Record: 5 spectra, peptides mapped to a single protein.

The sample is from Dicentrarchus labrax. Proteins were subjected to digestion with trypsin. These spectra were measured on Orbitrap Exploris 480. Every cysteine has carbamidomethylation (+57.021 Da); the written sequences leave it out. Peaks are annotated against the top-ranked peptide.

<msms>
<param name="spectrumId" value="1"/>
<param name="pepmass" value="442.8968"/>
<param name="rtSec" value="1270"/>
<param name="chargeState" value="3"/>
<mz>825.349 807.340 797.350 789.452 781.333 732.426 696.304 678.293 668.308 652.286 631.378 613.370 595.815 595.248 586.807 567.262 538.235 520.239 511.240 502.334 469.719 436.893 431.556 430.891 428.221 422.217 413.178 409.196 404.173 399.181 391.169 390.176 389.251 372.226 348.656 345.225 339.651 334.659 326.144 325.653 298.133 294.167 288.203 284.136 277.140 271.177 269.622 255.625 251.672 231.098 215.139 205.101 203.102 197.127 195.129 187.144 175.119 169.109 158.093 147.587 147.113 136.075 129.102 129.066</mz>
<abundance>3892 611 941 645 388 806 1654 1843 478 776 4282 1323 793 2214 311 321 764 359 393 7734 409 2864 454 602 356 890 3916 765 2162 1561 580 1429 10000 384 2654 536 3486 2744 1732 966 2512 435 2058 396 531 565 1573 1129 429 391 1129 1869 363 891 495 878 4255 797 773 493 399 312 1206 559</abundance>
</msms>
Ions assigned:
- 175.119: y1
- 288.203: y2
- 389.251: y3
- 195.129: y3++
- 502.334: y4
- 251.672: y4++
- 631.378: y5
- 732.426: y6
- 789.452: y7
- 294.167: b2
- 147.587: b2++
- 409.196: b3
- 205.101: b3++
- 538.235: b4
- 269.622: b4++
- 298.133: b5++
- 696.304: b6
- 348.656: b6++
- 825.349: b7
- 413.178: b7++
- 469.719: b8++
- 520.239: b9++
- 158.093: y1-NH3
- 271.177: y2-NH3
- 372.226: y3-NH3
- 613.370: y5-H2O
- 277.140: b2-NH3
- 678.293: b6-H2O
- 339.651: b6-H2O++
- 807.340: b7-H2O
- 404.173: b7-H2O++
- 511.240: b9-H2O++
- 668.308: a6
- 797.350: a7
- 436.893: p-H2O+++
- 187.144: internal IT-CO
- 197.127: internal IT-H2O
- 203.102: internal TE-CO
- 215.139: internal IT
- 231.098: internal TE
Candidate: HRDEGTEITLR (high)

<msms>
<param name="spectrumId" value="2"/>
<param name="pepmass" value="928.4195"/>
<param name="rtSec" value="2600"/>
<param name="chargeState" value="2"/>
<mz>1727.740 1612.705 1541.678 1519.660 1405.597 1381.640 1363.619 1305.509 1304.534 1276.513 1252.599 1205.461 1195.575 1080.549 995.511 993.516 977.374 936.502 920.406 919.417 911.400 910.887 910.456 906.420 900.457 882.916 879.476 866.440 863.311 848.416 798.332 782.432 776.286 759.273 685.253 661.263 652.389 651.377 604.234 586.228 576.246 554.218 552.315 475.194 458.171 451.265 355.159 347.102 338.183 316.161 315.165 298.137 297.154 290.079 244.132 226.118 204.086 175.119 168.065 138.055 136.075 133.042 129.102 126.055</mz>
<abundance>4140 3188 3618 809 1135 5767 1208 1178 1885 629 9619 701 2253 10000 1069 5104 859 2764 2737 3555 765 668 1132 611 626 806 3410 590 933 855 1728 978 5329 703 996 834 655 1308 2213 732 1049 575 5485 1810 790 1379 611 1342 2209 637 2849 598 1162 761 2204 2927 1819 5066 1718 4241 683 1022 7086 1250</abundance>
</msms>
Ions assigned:
- 175.119: y1
- 338.183: y2
- 451.265: y3
- 552.315: y4
- 651.377: y5
- 782.432: y6
- 879.476: y7
- 936.502: y8
- 993.516: y9
- 1080.549: y10
- 1195.575: y11
- 1252.599: y12
- 1381.640: y13
- 1541.678: y14
- 1612.705: y15
- 1727.740: y16
- 244.132: b2
- 315.165: b3
- 475.194: b4
- 604.234: b5
- 661.263: b6
- 776.286: b7
- 863.311: b8
- 977.374: b10
- 1205.461: b12
- 1304.534: b13
- 1405.597: b14
- 1363.619: y13-H2O
- 798.332: y15-NH3++
- 226.118: b2-H2O
- 297.154: b3-H2O
- 298.137: b3-NH3
- 458.171: b4-NH3
- 586.228: b5-H2O
- 759.273: b7-NH3
- 576.246: a5
- 919.417: p-H2O++
- 290.079: internal CE
- 347.102: internal DAC
- 133.042: immonium C(cam)
- 136.075: immonium Y
Candidate: KDACEGDSGGPMVTLYR (high)

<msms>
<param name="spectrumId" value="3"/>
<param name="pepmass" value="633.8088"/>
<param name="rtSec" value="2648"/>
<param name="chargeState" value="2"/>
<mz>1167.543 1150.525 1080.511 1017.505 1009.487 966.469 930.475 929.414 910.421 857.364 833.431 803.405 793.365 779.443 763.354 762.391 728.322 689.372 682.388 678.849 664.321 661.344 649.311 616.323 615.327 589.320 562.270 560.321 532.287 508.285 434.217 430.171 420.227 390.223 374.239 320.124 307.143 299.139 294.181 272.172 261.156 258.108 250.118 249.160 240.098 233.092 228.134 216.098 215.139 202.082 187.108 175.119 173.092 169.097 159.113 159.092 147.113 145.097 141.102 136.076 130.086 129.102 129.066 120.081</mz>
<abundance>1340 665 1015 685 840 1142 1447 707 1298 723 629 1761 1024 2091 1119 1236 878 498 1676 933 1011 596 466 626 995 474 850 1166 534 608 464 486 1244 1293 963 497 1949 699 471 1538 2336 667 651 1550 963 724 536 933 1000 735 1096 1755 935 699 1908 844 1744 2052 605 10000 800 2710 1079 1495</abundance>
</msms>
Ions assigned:
- 147.113: y1
- 261.156: y2
- 374.239: y3
- 560.321: y4
- 803.405: y6
- 966.469: y7
- 1080.511: y8
- 1167.543: y9
- 187.108: b2
- 129.102: y1-H2O
- 130.086: y1-NH3
- 1150.525: y9-NH3
- 169.097: b2-H2O
- 159.113: a2
- 430.171: internal NEW
- 136.076: immonium Y
- 159.092: immonium W
Candidate: VSNYNEWINK (high)
Looks chimeric with: YSSPATVSGWGR [z=2] - y1 175.119, y5 562.270, y6 661.344, y7 762.391, y8 833.431, y9 930.475, y10 1017.505

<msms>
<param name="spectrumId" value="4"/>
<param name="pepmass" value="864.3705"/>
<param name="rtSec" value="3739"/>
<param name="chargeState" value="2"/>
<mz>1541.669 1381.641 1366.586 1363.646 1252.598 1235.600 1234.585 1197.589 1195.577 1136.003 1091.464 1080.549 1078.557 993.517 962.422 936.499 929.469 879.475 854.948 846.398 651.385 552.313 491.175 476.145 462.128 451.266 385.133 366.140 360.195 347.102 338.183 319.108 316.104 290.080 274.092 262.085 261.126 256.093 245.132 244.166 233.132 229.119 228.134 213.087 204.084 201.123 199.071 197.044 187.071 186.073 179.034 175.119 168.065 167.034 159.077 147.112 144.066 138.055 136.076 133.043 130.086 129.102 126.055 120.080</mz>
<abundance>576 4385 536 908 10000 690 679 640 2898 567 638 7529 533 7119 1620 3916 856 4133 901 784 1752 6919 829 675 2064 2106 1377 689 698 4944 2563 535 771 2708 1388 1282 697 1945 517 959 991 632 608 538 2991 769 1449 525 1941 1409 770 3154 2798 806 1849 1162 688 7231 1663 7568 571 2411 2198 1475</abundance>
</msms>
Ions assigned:
- 175.119: y1
- 338.183: y2
- 451.266: y3
- 552.313: y4
- 651.385: y5
- 879.475: y7
- 936.499: y8
- 993.517: y9
- 1080.549: y10
- 1195.577: y11
- 1252.598: y12
- 1381.641: y13
- 1541.669: y14
- 187.071: b2
- 347.102: b3
- 476.145: b4
- 1234.585: y12-H2O
- 159.077: a2
- 319.108: a3
- 201.123: internal VT
- 262.085: internal CE-CO
- 290.080: internal CE
- 462.128: internal CEGD
- 133.043: immonium C(cam)
- 136.076: immonium Y
Candidate: DACEGDSGGPMVTLYR (high)

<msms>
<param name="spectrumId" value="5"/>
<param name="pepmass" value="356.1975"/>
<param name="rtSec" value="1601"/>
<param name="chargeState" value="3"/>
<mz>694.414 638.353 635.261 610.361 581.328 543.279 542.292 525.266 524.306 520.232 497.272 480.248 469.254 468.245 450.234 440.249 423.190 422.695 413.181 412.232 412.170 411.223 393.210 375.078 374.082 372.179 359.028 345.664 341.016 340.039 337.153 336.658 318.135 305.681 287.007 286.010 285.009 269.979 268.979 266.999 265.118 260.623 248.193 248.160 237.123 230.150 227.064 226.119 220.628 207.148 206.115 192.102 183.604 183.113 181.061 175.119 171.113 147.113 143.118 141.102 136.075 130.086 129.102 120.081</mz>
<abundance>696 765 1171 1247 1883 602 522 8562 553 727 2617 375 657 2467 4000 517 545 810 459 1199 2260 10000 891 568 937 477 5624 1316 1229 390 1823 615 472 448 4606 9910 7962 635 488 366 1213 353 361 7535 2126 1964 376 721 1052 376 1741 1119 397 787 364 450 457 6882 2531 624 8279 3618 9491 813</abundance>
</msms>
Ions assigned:
- 147.113: y1
- 248.160: y2
- 411.223: y3
- 206.115: y3++
- 524.306: y4
- 581.328: y5
- 694.414: y6
- 543.279: b5
- 129.102: y1-H2O
- 130.086: y1-NH3
- 230.150: y2-H2O
- 393.210: y3-H2O
- 227.064: b2-H2O
- 468.245: b4-H2O
- 525.266: b5-H2O
- 638.353: b6-H2O
- 143.118: internal LG-CO
- 171.113: internal LG
- 237.123: internal YT-CO
- 265.118: internal YT
- 136.075: immonium Y
Candidate: EDKLGIYTK (high)

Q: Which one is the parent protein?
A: Vitamin K-dependent protein C (proca, A0A8P4KGN8).

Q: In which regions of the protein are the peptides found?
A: HRDEGTEITLR (253-263), KDACEGDSGGPMVTLYR (373-389), DACEGDSGGPMVTLYR (374-389), EDKLGIYTK (407-415), VSNYNEWINK (416-425).

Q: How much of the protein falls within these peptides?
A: 47 of the 442 residues, or 11%.